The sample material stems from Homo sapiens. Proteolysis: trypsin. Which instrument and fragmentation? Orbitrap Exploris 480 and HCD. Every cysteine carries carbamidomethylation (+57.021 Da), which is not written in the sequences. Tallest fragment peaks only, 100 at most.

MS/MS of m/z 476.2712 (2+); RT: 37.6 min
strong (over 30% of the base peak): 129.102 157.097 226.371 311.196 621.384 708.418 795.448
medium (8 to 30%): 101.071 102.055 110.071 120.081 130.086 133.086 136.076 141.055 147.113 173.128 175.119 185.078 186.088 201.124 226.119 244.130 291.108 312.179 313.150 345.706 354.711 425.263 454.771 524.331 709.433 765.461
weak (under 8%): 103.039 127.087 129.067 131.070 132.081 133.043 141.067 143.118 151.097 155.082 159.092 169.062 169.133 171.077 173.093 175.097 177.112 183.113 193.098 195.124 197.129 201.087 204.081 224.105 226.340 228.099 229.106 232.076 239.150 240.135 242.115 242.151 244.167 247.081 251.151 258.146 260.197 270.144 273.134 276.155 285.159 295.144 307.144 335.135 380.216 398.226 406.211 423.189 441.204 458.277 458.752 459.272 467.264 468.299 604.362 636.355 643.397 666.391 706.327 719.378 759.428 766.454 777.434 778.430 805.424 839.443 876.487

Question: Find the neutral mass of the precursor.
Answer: Multiplying (m/z − 1.00728) by 2 gives a neutral mass of 950.528 Da.

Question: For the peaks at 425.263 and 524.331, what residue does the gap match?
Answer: Delta = 99.068; match: valine (V) (residue mass 99.068).

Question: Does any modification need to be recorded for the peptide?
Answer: Yes. Reportable: carbamylation on the N-terminus.

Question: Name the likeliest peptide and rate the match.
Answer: [Carbamyl]-LSSPVLHR
ID confidence: good, 90%

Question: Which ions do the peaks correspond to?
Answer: 110.071 is immonium H, 129.102 is a1, 157.097 is b1, 169.133 is internal PV-28, 175.119 is y1, 197.129 is internal PV, 226.119 is b2-18, 244.130 is b2, 251.151 is internal LH, 311.196 is y5(2+), 312.179 is y2, 313.150 is b3-18, 345.706 is y6-18(2+), 354.711 is y6(2+), 380.216 is b7-18(2+), 398.226 is y7(2+), 425.263 is y3, 467.264 is precursor-18(2+), 524.331 is y4, 604.362 is y5-17, 621.384 is y5, 708.418 is y6, 777.434 is b7, 795.448 is y7

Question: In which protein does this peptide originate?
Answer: Drebrin (DBN1, Q16643), residues 140 to 147.